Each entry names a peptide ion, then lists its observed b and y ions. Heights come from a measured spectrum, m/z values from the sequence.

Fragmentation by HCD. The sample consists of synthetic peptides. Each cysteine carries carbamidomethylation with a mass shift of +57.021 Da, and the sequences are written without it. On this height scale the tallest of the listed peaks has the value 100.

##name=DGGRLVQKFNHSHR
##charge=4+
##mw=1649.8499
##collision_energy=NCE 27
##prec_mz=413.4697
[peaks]
512.615: 100 y13+++, 399.210: 75 y3, 493.608: 65 y12+++, 175.119: 50 y1, 463.241: 50 y7++,
499.262: 25 b5, 598.331: 25 b6, 312.178: 20 y2, 527.271: 20 y8++, 200.109: 15 y3++,
501.280: 15 b9++, 173.056: 10 b2, 268.638: 10 y4++, 325.660: 10 y5++, 386.178: 10 b4,
418.223: 10 b11+++, 447.234: 10 b12+++, 536.269: 10 y4, 626.831: 10 b11++, 650.312: 10 y5,
726.389: 10 b7, 797.380: 10 y6, 299.669: 5 b6++, 492.920: 5 b13+++

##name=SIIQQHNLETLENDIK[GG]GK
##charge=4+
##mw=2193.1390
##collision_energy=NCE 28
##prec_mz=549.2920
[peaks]
446.272: 100 y3, 201.123: 72 b2, 788.426: 67 y6, 917.469: 46 y7, 674.383: 43 y5,
559.356: 39 y4, 204.134: 30 y2, 582.804: 28 b10++, 147.113: 19 y1, 566.304: 15 y9++,
665.348: 14 y16+++, 818.402: 14 b14++, 532.280: 11 b9++, 459.238: 10 y7++, 1063.553: 10 b9,
1131.600: 10 y9, 394.717: 9 y6++, 639.346: 9 b11++, 703.867: 9 b12++, 821.426: 7 b7,
934.510: 7 b8, 1030.553: 7 y8, 1164.601: 7 b10, 280.182: 6 y4++, 314.207: 5 b3,
627.654: 4 y15+++, 187.124: 3 y4+++

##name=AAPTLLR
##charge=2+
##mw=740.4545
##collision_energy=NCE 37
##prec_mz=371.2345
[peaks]
502.335: 100 y4, 175.119: 42 y1, 401.287: 35 y3, 599.388: 26 y5, 288.203: 13 y2,
143.081: 11 b2, 300.197: 7 y5++

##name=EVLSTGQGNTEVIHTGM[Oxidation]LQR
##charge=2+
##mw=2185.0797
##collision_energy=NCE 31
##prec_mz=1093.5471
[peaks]
858.425: 100 y7, 971.509: 91 y8, 229.118: 81 b2, 721.366: 72 y6, 620.318: 41 y5,
175.119: 40 y1, 1070.578: 37 y9, 1471.732: 33 y13, 922.950: 32 y17++, 342.202: 17 b3,
736.370: 17 y13++, 979.492: 14 y18++, 1300.668: 12 y11, 879.434: 11 y16++, 1465.728: 11 b14,
303.178: 9 y2, 416.262: 9 y3, 828.910: 9 y15++

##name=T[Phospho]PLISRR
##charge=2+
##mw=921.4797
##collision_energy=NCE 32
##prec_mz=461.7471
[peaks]
371.240: 100 y6++, 175.119: 16 y1, 531.336: 14 y4, 322.714: 7 y5++, 418.252: 7 y3,
644.420: 5 y5, 741.473: 3 y6

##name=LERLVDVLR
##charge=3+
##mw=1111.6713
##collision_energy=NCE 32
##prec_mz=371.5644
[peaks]
500.301: 100 y8++, 502.298: 70 y4, 387.271: 58 y3, 175.119: 53 y1, 399.235: 44 b3,
288.203: 36 y2, 435.780: 36 y7++, 512.319: 18 b4, 601.367: 14 y5, 726.414: 14 b6,
714.451: 12 y6, 200.121: 5 b3++, 825.483: 5 b7, 243.134: 4 b2, 611.388: 4 b5,
256.663: 2 b4++